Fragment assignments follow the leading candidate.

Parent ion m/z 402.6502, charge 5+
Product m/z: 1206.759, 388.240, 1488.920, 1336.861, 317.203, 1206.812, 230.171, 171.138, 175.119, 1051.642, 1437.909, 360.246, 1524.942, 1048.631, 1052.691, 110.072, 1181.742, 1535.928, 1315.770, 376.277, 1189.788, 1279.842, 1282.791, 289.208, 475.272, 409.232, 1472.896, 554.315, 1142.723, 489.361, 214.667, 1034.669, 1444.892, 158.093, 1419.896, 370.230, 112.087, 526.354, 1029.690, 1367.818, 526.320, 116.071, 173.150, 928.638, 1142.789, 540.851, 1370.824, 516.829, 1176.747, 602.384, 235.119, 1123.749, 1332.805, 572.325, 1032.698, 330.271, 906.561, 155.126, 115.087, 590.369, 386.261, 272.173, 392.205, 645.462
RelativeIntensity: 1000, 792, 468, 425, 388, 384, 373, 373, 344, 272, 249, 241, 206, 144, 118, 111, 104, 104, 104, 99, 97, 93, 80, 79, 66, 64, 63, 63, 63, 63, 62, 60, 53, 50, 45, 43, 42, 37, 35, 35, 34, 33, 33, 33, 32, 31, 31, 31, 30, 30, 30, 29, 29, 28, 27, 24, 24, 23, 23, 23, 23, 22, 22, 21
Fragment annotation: 175.119 y1, 409.232 y3, 1123.749 y5, 1279.842 y7, 1336.861 y8, 1437.909 y9, 1524.942 y10, 317.203 b1, 388.240 b2, 572.325 b4, 158.093 y1-NH3, 392.205 y3-NH3, 1419.896 y9-H2O, 370.230 b2-H2O, 554.315 b4-H2O, 289.208 a1, 360.246 a2, 235.119 internal-PH, 110.072 immonium H, 112.087 immonium R-NH3, 230.171 cleaved tag
Candidate peptides:
1. [TMT6plex]-SAPSTGGVK[TMT6plex]K[TMT6plex]PHR - 99%
Calculated mass: 2008.2150 Da
Precursor error: -0.2 ppm
Share of listed intensity explained: 46%
Bonds covered: 9 of 12
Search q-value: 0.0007
Protein match: Histone H3.3 (H3-3A, P84243)
Position in protein: 29-41
Organism: Homo sapiens
Precursor neutral mass: 2008.215 Da

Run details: Species sampled: Homo sapiens. Recorded for this sample: strain: iPSC line with NKX2-1 GFP and SFTPC tdTomato reporters; material: iPSC-derived alveolar epithelial type 2 cells; genotype: doxycycline-inducible KRAS G12D in AAVS1; extract: whole proteome; tmt mix: doxycycline vs vehicle. The enzyme used for digestion was trypsin. Note that the instrument was Q Exactive HF-X. The software merged each recognised isotope cluster into one peak at charge 1.